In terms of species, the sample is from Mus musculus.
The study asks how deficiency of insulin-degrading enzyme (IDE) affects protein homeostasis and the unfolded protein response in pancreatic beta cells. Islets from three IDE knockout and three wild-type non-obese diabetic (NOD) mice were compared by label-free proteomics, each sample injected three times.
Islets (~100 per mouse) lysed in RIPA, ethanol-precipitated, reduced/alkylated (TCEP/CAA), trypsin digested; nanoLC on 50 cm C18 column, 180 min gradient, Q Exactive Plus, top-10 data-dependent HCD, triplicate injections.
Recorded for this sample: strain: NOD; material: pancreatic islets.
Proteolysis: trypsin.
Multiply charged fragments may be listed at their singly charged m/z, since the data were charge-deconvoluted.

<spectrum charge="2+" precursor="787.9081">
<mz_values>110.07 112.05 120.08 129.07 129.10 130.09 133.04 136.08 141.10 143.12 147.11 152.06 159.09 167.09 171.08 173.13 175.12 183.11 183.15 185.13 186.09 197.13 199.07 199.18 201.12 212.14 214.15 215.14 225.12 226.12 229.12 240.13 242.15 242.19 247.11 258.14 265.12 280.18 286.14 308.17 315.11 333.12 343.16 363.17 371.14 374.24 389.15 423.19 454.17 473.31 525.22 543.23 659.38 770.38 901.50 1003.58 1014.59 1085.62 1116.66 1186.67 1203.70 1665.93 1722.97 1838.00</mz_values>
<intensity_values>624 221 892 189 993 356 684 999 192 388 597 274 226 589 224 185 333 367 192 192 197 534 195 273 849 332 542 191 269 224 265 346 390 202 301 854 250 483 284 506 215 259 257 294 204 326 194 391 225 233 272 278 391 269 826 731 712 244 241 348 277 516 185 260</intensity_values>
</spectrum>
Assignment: EVC[+57.0215]TALLEADVNIK
Est. probability: 0.99
Close rivals: -
Modified residues: carbamidomethylation on C3
Matched intensity: 35%
Backbone bonds with an ion: 9 of 13
Precursor neutral mass: 1573.802 Da
Annotation: 147.11 y(1)+ +K; 374.24 y(3)+ +NI; 473.31 y(4)+ +V; 659.38 y(6)+ +AD; 901.50 y(8)+ +LE; 1014.59 y(9)+ +L; 1085.62 y(10)+ +A; 1186.67 y(11)+ +T; 229.12 b(2)+ +EV; 389.15 b(3)+ +C[+57.0215]; 129.10 y(1)-H2O+; 130.09 y(1)-NH3+; 242.19 y(2)-H2O+; 371.14 b(3)-H2O+; 543.23 b(5)-H2O+; 201.12 a(2)+; 286.14 int(ADV); 315.11 int(C[+57.0215]TA-H2O); 333.12 int(C[+57.0215]TA); 133.04 imm(C(cam))